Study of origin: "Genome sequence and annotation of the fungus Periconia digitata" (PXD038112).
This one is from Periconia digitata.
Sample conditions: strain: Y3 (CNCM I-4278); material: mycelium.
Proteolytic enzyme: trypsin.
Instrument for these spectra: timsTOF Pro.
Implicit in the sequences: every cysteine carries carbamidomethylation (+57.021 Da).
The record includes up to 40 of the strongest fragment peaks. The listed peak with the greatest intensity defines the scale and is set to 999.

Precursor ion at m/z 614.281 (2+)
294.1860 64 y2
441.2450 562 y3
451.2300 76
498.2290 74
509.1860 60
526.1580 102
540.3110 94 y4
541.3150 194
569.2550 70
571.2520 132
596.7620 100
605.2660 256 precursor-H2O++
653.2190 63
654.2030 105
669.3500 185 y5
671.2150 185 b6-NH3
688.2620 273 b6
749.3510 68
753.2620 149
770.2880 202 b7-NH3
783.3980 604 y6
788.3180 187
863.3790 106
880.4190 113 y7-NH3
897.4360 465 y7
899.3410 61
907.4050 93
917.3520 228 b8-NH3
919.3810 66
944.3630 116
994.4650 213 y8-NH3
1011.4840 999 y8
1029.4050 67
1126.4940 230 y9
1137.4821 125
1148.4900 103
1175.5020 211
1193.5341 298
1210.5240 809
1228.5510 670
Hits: {"TDNNNEVFFK": "99%"}
PTMs: none | Formula: C54H78N14O19 | Calculated monoisotopic mass: 1226.5568 Da | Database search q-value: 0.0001 | Protein's organism: Periconia digitata | Stretches of unproven order: F9-K10